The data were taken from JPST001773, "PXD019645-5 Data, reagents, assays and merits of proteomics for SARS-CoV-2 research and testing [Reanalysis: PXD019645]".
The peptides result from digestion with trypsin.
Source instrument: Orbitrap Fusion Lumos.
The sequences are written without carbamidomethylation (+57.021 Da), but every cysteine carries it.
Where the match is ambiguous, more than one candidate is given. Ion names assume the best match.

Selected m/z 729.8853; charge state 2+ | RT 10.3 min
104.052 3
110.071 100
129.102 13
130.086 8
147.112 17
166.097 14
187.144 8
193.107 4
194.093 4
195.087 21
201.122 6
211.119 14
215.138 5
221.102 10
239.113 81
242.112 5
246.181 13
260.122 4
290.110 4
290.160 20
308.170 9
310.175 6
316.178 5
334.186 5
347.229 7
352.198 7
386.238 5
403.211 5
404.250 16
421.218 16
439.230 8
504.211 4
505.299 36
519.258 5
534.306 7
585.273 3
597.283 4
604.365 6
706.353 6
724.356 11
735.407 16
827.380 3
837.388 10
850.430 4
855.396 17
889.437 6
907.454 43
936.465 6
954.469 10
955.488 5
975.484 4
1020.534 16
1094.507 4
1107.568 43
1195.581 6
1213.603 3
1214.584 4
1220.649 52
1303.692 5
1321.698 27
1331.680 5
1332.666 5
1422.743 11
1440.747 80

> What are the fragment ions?
y1	147.11
y2	246.18
y3	347.23
y4	404.25
y5	505.30
y6	604.37
y7	735.41
y8	850.43
y9	907.45
y10	1020.53
y11	1107.57
y12	1220.65
y13	1321.70
b2	239.11
b3	352.20
b4	439.23
b7	724.36
b8	855.40
b9	954.47
y1-H2O	129.10
y1-NH3	130.09
y4-H2O	386.24
y9-H2O	889.44
y13-H2O	1303.69
b2-H2O	221.10
b3-H2O	334.19
b4-H2O	421.22
b5-H2O	534.31
b7-H2O	706.35
b8-H2O	837.39
b9-H2O	936.47
b10-H2O^2	519.26
b12-H2O	1195.58
a2	211.12
int TL-CO	187.14
int LS	201.12
int TL	215.14
int TGT-H2O	242.11
int TGT	260.12
M immonium	104.05
H immonium	110.07

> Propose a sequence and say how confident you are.
HTLSIGDMVTGTVK
ID confidence: confident
Next best: nothing close

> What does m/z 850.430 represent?
The peak at m/z 850.430 belongs to y8, i.e. the last 8 residues (DMVTGTVK), charge 1+.